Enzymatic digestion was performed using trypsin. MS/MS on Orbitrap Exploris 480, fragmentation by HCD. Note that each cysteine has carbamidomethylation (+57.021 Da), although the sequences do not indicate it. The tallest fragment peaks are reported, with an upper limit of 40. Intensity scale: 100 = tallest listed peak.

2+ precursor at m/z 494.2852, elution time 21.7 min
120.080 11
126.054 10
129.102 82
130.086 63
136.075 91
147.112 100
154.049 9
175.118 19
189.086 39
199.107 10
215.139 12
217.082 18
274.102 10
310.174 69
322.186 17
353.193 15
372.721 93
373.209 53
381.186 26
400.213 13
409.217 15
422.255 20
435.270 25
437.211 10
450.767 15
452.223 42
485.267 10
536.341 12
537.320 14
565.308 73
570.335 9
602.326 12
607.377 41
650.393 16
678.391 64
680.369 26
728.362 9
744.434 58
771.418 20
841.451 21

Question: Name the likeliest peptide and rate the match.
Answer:
1) SGVHALIYK: 99%

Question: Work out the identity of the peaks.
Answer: 147.112 y1+, 310.174 y2+, 536.341 y4+, 607.377 y5+, 744.434 y6+, 372.721 y6++, 422.255 y7++, 450.767 y8++, 381.186 b4+, 452.223 b5+, 565.308 b6+, 678.391 b7+, 841.451 b8+, 129.102 y1-H2O+, 130.086 y1-NH3+, 353.193 a4+, 650.393 a7+, 322.186 internal HAL, 435.270 internal HALI, 136.075 imm Y

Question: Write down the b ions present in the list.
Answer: b4, b5, b6, b7 and b8.